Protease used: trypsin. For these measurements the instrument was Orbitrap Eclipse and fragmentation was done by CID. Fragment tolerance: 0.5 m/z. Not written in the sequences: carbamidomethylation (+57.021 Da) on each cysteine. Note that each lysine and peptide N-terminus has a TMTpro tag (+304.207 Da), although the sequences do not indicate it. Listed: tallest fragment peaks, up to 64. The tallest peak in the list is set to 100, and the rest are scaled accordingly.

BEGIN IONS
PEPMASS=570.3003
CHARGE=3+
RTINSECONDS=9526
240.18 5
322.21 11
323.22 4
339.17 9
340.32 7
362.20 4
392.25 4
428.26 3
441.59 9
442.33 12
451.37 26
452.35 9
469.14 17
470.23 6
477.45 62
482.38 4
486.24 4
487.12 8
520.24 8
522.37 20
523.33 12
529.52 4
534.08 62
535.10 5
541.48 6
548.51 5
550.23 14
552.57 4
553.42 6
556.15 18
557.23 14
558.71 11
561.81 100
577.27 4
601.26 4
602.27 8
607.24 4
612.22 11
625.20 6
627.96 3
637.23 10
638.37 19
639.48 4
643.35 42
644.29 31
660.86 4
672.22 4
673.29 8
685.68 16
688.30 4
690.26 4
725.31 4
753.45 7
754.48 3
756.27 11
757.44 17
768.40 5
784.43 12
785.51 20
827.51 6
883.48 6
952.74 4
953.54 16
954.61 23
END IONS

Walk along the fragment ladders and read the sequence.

Charge 3+ and m/z 570.3003 put the neutral mass of the precursor at 1707.879 Da.

y ladder from the C-terminus, baseline water + proton = 19.018:
y2 322.21: +303.19 = a gap that may be F + R, or M(+15.99) + R (this step gives no order)
y3 469.14: +146.93 = F
y4 556.15: +87.01 = S
y5 643.35: +87.20 = S
y6 756.27: +112.92 = L/I
y7 827.51: +71.24 = A
From the end of the y ladder to the whole peptide (MH+): 881.38 = a stretch of undetermined residues

Starting from a proton (1.007), the b series reads from the N-terminus:
b1 362.20: +361.19 = G with the terminal +304.21
b3 638.37: +276.17 = a gap that may be E + F, or E + M(+15.99), or L/I + Y (this step gives no order)
b4 753.45: +115.08 = D
b6 953.54: +200.09 = a gap that may be A + E, or L/I + S, or T + V (this step gives no order)

Given the precursor mass, the b ion at 753.45 and the y ion at 827.51 break bonds that are 128.93 apart: E

Result: G<276.17>DEALSSF<303.19>, incomplete where a mass is shown. Each L may be isoleucine.

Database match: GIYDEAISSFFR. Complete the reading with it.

Gap 276.17 -> IY (276.147)
Gap 303.19 -> FR (303.170)
The whole peptide comes to 1707.879 Da, against 1707.879 measured.

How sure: firm
Ions assigned:
322.21 y2
362.20 b1
469.14 y3
470.23 y3 isotope
477.45 b6(2+)
534.08 b7(2+)
556.15 y4
577.27 b8(2+)
625.20 y5-H2O
638.37 b3
639.48 b3 isotope
643.35 y5
753.45 b4
754.48 b4 isotope
756.27 y6
827.51 y7
953.54 b6